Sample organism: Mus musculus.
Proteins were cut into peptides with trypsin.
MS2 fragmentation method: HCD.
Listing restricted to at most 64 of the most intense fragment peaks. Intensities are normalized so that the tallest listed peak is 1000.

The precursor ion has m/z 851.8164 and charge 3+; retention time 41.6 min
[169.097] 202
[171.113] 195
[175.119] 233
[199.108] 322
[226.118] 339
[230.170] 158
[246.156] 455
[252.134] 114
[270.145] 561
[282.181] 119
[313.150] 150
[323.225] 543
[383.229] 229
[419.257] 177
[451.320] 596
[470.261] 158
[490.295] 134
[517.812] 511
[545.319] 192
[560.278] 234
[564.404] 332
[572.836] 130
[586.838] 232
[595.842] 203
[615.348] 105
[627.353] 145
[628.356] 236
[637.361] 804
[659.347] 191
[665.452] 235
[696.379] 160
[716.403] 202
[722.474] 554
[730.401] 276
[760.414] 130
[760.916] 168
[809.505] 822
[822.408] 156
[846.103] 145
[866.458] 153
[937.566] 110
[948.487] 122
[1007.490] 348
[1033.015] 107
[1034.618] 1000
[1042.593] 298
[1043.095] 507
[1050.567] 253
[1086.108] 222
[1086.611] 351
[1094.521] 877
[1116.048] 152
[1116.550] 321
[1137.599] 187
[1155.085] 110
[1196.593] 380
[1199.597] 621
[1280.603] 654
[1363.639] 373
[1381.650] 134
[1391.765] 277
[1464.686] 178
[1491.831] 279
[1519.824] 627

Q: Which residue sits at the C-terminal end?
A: The residue is lysine (K).

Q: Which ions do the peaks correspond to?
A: 451.320 y1 | 564.404 y2 | 665.452 y3 | 722.474 y4 | 809.505 y5 | 937.566 y6 | 1034.618 y7 | 517.812 y7^2+ | 1042.593 y16^2+ | 1086.108 y17^2+ | 199.108 b2 | 270.145 b3 | 383.229 b4 | 470.261 b5 | 1391.765 b13 | 1519.824 b14 | 760.414 b14^2+ | 637.361 y9-17^2+ | 252.134 b3-18 | 171.113 a2 | 1491.831 a14 | 169.097 internal-PA | 226.118 internal-PQ | 282.181 internal-PAL | 313.150 internal-SPQ | 760.916 b14^2+ iso1 | 1043.095 y16^2+ iso1 | 1086.611 y17^2+ iso1

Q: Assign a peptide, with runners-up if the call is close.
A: TPALSPQRPLTTQQPQSGTLK(tmtpro) (0.99)

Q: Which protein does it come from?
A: Synapsin-2 (Syn2, Q64332), residues 422 to 442.

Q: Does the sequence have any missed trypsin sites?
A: No site was missed.

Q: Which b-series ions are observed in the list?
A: b2, b3, b4, b5, b13 and b14.

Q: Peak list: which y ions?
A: y1, y2, y3, y4, y5, y6, y7, y16 and y17.